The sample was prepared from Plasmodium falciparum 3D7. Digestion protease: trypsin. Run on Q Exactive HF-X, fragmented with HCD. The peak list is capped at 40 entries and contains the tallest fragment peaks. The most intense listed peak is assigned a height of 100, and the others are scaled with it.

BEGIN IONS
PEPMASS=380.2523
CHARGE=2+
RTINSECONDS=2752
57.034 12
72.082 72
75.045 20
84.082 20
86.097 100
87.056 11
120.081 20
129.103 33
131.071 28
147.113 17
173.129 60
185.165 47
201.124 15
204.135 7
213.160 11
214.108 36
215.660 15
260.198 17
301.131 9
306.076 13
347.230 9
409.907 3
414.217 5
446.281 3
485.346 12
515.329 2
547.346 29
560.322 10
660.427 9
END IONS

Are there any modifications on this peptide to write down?
No, none to report.

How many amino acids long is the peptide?
7 amino acid residues.

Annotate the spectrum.
147.113 is y1, 260.198 is y2, 347.230 is y3, 547.346 is y5, 660.427 is y6, 213.160 is b2, 129.103 is y1-H2O, 185.165 is a2, 173.129 is int(LS-CO), 201.124 is int(LS), 72.082 is immonium V, 84.082 is immonium K-NH3, 86.097 is immonium L/I

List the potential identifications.
  VLSLSIK | highly likely, 95%

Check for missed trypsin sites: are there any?
It has none.

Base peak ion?
m/z 86.097 = immonium L/I; the immonium ion of leucine or isoleucine.

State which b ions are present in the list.
b2.

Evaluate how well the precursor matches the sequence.
The calculated m/z is 380.2524, so the error is -0.2 ppm.